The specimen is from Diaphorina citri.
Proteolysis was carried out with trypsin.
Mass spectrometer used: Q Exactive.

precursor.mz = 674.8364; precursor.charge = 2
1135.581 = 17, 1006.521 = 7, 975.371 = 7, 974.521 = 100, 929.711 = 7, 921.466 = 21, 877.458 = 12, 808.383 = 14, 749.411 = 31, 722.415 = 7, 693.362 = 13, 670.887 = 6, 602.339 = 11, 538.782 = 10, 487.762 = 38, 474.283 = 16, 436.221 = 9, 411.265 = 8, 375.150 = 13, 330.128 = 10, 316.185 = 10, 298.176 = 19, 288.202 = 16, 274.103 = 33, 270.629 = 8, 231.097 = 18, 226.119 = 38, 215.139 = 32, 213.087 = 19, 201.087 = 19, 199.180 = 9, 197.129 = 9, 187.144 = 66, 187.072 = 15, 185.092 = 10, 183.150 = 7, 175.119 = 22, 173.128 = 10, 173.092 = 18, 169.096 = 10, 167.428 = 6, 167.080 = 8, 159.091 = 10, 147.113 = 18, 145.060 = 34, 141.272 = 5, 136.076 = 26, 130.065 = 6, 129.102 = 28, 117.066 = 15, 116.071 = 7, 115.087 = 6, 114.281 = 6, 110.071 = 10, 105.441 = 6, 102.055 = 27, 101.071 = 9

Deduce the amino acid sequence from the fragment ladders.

Precursor: m/z 674.8364; charge: 2+; neutral mass: 1347.658 Da.

y ions read from the C-terminal end; the starting point is water plus a proton (19.018):
y1 175.119: +156.101 = R
y2 288.202: +113.083 = L/I
y3 474.283: +186.081 = W
y4 602.339: +128.056 = Q
y5 749.411: +147.072 = F
y6 877.458: +128.047 = Q
y7 974.521: +97.063 = P
MH+ - last y ion: 374.14 = an unread stretch

b series from the N-terminal end, starting value H+ (1.007):
b2 145.060: +144.053 = perhaps G + S (order unknown)
b3 274.103: +129.043 = E
b4 375.150: +101.047 = T

The steps fix {144.053}ETPQFQWLR, where a mass stands for residues that they leave open. L is written for L/I.

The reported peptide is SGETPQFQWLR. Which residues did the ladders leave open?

- SG: calculated 144.053, observed 144.053
The peptide's calculated mass is 1347.657 Da.

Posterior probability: 99%
Ions assigned:
| m/z | ion |
|---|---|
| 101.071 | imm. Q |
| 102.055 | imm. E |
| 117.066 | a2 |
| 145.060 | b2 |
| 159.091 | imm. W |
| 175.119 | y1 |
| 274.103 | b3 |
| 288.202 | y2 |
| 375.150 | b4 |
| 474.283 | y3 |
| 487.762 | y7 2+ |
| 602.339 | y4 |
| 749.411 | y5 |
| 877.458 | y6 |
| 974.521 | y7 |
Probably co-isolated: TLTIIDSGIGMTK, charge 2, m/z 675.37; its peaks: y1 147.113, b2 215.139, b3 316.185, y4 436.221, y7 693.362, y8 808.383, y9 921.466